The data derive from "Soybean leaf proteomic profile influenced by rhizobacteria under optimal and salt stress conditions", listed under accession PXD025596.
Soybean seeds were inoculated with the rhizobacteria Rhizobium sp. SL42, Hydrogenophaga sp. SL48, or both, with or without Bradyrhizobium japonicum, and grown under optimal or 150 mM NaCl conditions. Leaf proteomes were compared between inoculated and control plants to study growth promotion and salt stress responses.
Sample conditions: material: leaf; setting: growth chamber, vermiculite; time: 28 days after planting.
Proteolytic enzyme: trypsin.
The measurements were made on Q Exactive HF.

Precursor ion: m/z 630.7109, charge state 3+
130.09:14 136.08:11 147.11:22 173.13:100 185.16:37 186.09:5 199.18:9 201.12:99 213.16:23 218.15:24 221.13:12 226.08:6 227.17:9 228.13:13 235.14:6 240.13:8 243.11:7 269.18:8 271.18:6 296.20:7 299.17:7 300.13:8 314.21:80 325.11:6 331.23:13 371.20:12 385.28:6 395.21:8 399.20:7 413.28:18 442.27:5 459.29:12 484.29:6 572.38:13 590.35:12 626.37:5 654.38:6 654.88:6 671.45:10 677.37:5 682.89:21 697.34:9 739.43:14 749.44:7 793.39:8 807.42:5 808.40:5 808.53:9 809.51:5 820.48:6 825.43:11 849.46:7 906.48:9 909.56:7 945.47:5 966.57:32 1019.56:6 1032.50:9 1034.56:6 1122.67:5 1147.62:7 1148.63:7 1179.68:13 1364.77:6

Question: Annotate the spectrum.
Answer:
* 130.09 = y1-NH3
* 147.11 = y1
* 173.13 = a2
* 185.16 = int LV-CO
* 186.09 = int GGA
* 199.18 = int IL-CO
* 201.12 = b2
* 213.16 = int LV
* 218.15 = y2
* 227.17 = int IL
* 228.13 = int LGG
* 243.11 = int GGAG
* 296.20 = b3-H2O
* 299.17 = int LGGA
* 314.21 = b3
* 331.23 = y3
* 385.28 = a4
* 395.21 = int VGTH
* 413.28 = b4
* 459.29 = y4
* 572.38 = y5
* 590.35 = y12 2+
* 654.38 = y14 2+
* 654.88 = y14 2+ isotope
* 671.45 = y6
* 682.89 = y15 2+
* 739.43 = y16 2+
* 909.56 = y8
* 966.57 = y9
* 1122.67 = y11
* 1179.68 = y12
* 1364.77 = y15

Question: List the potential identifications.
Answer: SILVLGGAGGVGTHVIQLAK (very high, 99%)